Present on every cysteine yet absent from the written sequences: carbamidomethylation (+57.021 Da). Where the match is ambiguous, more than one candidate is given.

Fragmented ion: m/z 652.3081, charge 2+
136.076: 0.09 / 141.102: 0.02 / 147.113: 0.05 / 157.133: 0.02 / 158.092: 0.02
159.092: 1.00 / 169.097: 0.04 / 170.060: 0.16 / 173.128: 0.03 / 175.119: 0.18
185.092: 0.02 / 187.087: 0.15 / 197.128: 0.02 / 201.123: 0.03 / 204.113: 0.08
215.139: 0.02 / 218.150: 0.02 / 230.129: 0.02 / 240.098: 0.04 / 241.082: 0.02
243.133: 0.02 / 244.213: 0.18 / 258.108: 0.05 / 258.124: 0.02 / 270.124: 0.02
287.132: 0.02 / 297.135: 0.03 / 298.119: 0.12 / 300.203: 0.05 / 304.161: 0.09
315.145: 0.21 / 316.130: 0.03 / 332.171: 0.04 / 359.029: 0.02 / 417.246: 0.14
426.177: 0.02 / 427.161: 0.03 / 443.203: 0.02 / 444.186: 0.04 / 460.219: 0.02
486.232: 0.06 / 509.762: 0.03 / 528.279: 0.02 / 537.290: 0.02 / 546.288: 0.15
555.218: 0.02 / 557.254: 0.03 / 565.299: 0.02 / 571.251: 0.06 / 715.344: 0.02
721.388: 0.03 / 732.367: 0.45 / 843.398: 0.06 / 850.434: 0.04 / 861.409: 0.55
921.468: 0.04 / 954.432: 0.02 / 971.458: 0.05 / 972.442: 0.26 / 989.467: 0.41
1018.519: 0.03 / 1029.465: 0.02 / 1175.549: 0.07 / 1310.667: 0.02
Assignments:
y1 +R	175.119
y2 +E	304.161
y3 +I	417.246
y4 +E	546.288
y5 +W	732.367
y6 +E	861.409
y7 +Q	989.467
y8 +W	1175.549
b3 +GAW	315.145
b4 +Q	443.203
y1-NH3	158.092
y2-NH3	287.132
y4-H2O	528.279
y5-NH3	715.344
y6-H2O	843.398
y7-H2O	971.458
y7-NH3	972.442
y7-H2O^2	486.232
b3-H2O	297.135
b4-NH3	426.177
b5-NH3	555.218
int EI-CO	215.139
int AW-CO	230.129
int QE-H2O	240.098
int EI	243.133
int QE	258.108
int AW	258.124
int EW-H2O	298.119
int EW	316.130
int WQE	444.186
Imm-W	159.092
Assignment: GAWQEWEIER (prob. 99%)
Mods: none; Molecular formula: C59H82N16O18; Calculated mass: 1302.5993 Da; Precursor mass error: +1.8 ppm; Bond coverage: 8 of 9; Protein match: Glucosamine-6-phosphate isomerase, putative (EHI_174640, C4LZK9); Residues: 586-595; Order not fixed by the main ion series: G1-A2

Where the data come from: Sample from Entamoeba histolytica HM-1:IMSS. Recorded for this sample: strain: HM-1:IMSS; material: trophozoites; genotype: empty vector (pEhEx-HA mock); treatment: DSP crosslinking; medium: BIS medium; extract: anti-HA co-immunoprecipitation eluate. Digestion: trypsin. Acquisition was done on Orbitrap Fusion Lumos.